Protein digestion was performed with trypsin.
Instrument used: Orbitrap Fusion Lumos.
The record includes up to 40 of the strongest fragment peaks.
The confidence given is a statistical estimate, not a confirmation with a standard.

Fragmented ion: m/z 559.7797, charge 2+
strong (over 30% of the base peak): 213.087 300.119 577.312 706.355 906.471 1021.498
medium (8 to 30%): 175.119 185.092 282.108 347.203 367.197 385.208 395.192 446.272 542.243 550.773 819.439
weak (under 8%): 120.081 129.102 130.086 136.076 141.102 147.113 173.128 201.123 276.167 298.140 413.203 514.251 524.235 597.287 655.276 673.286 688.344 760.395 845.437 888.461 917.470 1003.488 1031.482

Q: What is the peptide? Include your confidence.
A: PDSIEMVATR
Conf.: 99%

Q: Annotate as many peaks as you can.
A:
706.36: y(6)
906.47: y(8)
1021.50: y(9)
213.09: b(2)
300.12: b(3)
577.31: y(5)
819.44: y(7)
185.09: a(2)
446.27: y(4)
347.20: y(3)
385.21: a(4)
282.11: b(3)-18
550.77: p-18^2+
395.19: b(4)-18
175.12: y(1)
542.24: b(5)
1003.49: y(9)-18
413.20: b(4)
173.13: int SI-28
688.34: y(6)-18
276.17: y(2)
673.29: b(6)
201.12: int SI
888.46: y(8)-18
524.24: b(5)-18
514.25: a(5)
655.28: b(6)-18

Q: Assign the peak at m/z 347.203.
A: The ion y(3) gives the peak at m/z 347.203; it corresponds to the last 3 residues (ATR), charge 1+.